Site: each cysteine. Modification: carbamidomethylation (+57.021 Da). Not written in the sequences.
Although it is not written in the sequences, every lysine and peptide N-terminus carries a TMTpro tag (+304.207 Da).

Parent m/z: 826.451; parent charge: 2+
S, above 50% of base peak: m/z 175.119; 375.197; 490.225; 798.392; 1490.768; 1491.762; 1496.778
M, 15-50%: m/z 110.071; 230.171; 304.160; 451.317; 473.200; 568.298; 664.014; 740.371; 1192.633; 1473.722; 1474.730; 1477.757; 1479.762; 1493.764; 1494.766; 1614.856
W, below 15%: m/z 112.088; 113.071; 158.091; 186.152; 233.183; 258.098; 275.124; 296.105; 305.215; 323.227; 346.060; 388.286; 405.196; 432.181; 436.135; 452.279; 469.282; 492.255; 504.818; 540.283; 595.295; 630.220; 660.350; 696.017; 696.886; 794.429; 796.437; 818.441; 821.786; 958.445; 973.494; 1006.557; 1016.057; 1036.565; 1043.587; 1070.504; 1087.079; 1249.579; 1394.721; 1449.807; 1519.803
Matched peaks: 112.088 Imm-R-17; 158.091 y1-17; 175.119 y1; 304.160 y2; 305.215 tag ion; 375.197 y3; 452.279 b1; 473.200 y4-17; 490.225 y4; 1477.757 b7
Rank 1: FKYDDAER
Certainty: 98%
Calculated mass: 1650.8863 Da
Explained intensity: 24%
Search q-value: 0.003
Protein: Elongation factor 1-delta (EEF1D, P29692)
Taxon: Homo sapiens
Precursor neutral mass: 1650.887 Da
Order not shown by the fragments: K2-D4

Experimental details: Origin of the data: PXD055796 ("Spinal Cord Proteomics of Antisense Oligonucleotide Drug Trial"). This sample is of Homo sapiens origin. Digestion protease: trypsin. Spectra were acquired by HCD fragmentation; the instrument was Orbitrap Astral.